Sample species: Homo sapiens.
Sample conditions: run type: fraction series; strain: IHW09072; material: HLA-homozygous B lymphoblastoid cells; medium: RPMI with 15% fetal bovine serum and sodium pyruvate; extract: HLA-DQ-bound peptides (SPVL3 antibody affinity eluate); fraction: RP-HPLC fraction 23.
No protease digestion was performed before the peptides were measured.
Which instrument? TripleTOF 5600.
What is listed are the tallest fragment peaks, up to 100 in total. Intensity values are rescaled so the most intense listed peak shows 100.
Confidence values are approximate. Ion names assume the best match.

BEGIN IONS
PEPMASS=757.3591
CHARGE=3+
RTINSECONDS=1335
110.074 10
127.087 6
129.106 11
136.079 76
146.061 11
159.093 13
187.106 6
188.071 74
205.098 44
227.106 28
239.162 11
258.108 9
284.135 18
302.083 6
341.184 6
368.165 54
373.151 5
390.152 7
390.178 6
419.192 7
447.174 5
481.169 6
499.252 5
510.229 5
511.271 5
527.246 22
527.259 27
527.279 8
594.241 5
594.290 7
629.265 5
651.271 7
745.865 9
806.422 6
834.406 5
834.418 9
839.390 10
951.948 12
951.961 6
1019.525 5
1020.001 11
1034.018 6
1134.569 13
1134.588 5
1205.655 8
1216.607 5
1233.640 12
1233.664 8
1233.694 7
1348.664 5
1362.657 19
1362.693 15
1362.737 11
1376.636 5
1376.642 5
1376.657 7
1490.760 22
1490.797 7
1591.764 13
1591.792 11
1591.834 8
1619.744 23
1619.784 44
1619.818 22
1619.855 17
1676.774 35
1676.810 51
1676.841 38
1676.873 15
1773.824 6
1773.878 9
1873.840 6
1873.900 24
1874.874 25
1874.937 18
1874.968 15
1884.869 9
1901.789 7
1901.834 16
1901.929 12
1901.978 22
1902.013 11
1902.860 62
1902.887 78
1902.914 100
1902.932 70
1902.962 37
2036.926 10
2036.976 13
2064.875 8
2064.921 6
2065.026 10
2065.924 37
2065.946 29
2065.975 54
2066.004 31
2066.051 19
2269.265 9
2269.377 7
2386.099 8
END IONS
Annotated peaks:
205.098  y1
368.165  y2
651.271  y5
527.259  b5
1134.588  b10
1233.640  b11
1362.693  b12
1490.760  b13
745.865  b13^2
1619.784  b14
1676.810  b15
1773.878  b16
1902.914  b17
951.961  b17^2
2065.975  b18
510.229  b5-NH3
834.418  b8-NH3
1216.607  b11-NH3
1884.869  b17-H2O
1205.655  a11
1591.792  a14
159.093  immonium W
Proposed peptides:
* SPRGEPRAPWVEQEGPEYW - 0.99
Monoisotopic mass: 2269.0552 Da; Error: +0.1 ppm; Matched intensity: 29%; Cleavages seen: 10 of 18; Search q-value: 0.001; From protein: HLA class I histocompatibility antigen, C alpha chain (HLA-C, P10321); Organism: Homo sapiens; Precursor neutral mass: 2269.055 Da; Order taken from the database: S1-E5, P6-W10